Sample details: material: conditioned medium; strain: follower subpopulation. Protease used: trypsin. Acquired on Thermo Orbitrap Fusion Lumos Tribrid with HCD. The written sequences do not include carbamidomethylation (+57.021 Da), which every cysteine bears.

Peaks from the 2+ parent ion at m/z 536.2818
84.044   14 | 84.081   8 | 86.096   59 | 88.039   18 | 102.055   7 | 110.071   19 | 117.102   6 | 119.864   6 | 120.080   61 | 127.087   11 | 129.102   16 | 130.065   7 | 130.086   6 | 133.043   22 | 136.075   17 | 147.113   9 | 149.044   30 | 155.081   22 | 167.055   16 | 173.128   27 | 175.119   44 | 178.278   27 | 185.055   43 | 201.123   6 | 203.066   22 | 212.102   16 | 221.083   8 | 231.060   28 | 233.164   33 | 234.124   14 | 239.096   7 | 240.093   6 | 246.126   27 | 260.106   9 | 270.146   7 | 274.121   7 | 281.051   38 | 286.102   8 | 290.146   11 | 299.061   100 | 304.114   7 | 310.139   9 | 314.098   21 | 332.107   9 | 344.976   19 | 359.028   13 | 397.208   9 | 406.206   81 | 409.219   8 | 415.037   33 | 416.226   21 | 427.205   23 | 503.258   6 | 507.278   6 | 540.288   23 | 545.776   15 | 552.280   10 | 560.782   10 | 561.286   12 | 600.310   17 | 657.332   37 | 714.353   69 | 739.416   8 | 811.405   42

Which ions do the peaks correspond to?
y1 175.119 | y4 416.226 | y5 503.258 | y6 600.310 | y7 657.332 | y8 714.353 | y9 811.405 | y9++ 406.206 | a2 233.164 | int. PGG 212.102 | immonium L/I 86.096 | immonium F 120.080

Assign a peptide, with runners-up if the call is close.
FIPGGPSPGSR
How sure: confident

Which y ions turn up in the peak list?
y1, y4, y5, y6, y7, y8 and y9.